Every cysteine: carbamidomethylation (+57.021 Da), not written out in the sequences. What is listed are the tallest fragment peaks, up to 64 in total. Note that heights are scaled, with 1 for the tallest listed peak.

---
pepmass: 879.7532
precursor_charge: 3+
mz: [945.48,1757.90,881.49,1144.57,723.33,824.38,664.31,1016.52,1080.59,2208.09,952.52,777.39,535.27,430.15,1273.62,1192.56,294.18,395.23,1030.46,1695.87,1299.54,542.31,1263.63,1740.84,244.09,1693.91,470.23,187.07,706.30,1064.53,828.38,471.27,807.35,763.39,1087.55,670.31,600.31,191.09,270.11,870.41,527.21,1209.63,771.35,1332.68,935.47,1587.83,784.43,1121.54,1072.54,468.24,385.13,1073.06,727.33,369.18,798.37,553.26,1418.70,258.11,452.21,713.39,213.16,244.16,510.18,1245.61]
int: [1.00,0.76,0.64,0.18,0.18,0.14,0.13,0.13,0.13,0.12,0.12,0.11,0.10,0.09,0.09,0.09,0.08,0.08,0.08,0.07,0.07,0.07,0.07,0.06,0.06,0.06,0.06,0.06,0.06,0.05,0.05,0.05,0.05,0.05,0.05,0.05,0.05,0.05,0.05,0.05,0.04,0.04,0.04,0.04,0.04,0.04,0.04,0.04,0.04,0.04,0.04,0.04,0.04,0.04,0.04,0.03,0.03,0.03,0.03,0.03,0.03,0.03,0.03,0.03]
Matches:
1. ADENPPVTPDGVTAEGAAPAIEGVGM(ox)R, almost certain, 99%
PTMs: oxidation on M26; Elemental formula: C110H177N31O42S; Calculated mass: 2636.2388 Da; Precursor error: -0.4 ppm; Matched intensity: 64%; Bonds covered: 14 of 26; Source protein: DNA gyrase subunit A (gyrA2, A0ABY3Z2N0); Residues: 2-28
Labelled peaks: 945.48 (y9); 881.49 (y9-CH4SO); 1144.57 (y12); 723.33 (b7); 824.38 (b8); 664.31 (y6); 1016.52 (y10); 2208.09 (y23); 952.52 (y10-CH4SO); 777.39 (y7); 535.27 (y5); 430.15 (b4); 1273.62 (y13); 1192.56 (b12); 294.18 (int(PPV)); 395.23 (int(PPVT)); 244.09 (int(EN)); 470.23 (int(PDGVT)); 187.07 (b2); 706.30 (b7-NH3); 471.27 (y5-CH4SO); 807.35 (b8-NH3); 1087.55 (y11); 600.31 (y6-CH4SO); 270.11 (int(PDG)); 527.21 (b5); 1209.63 (y13-CH4SO); 784.43 (y8-CH4SO); 468.24 (int(PAIEG)); 369.18 (int(PDGV)); 258.11 (int(AEG)); 713.39 (y7-CH4SO); 510.18 (b5-NH3)

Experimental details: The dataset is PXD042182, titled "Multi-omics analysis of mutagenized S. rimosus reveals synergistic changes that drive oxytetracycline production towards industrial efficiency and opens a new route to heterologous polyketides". Sample source (organism): Streptomyces rimosus subsp. rimosus. Multi-omics comparison of wild-type Streptomyces rimosus with a classical-mutagenesis oxytetracycline hyperproducer, and a derivative in which the oxytetracycline cluster was deleted, grown in mannitol minimal medium. Label-free proteomes were taken during the oxytetracycline production phase (24 h) in biological triplicates. The runs here are MaxQuant peak-list partitions that each contain spectra from all samples. Recorded for this sample: material: cells. Protease for the digest: trypsin. Instrument | Q Exactive HF. Fragment m/z values are singly charged equivalents where a charge could be assigned, and as recorded otherwise.